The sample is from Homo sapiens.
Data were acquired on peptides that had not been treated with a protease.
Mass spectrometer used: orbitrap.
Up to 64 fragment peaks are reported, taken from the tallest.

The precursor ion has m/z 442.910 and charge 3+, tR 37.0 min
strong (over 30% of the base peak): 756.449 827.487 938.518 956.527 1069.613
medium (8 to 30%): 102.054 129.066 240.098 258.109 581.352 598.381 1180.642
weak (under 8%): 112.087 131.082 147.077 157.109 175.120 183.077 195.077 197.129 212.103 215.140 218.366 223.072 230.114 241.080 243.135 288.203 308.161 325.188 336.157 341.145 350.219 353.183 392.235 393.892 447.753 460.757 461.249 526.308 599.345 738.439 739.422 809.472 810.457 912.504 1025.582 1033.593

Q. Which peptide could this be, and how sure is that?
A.
1. EQIEAGTPGRLR	0.99

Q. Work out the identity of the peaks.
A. {"175.120": "y(1) +R", "288.203": "y(2) +L", "598.381": "y(5) +PGR", "350.219": "y(6)^2 +T", "756.449": "y(7) +G", "827.487": "y(8) +A", "956.527": "y(9) +E", "1069.613": "y(10) +I", "599.345": "y(11)^2 +Q", "258.109": "b(2) +EQ", "157.109": "y(1)-H2O", "581.352": "y(5)-NH3", "738.439": "y(7)-H2O", "739.422": "y(7)-NH3", "809.472": "y(8)-H2O", "810.457": "y(8)-NH3", "938.518": "y(9)-H2O", "526.308": "y(10)-H2O^2", "1180.642": "y(11)-NH3", "240.098": "b(2)-H2O", "241.080": "b(2)-NH3", "353.183": "b(3)-H2O", "102.054": "a(1)", "230.114": "a(2)", "129.066": "internal AG", "215.140": "internal IE-CO", "243.135": "internal IE", "112.087": "immonium R-NH3"}

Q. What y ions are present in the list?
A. y1, y2, y5, y6, y7, y8, y9, y10 and y11.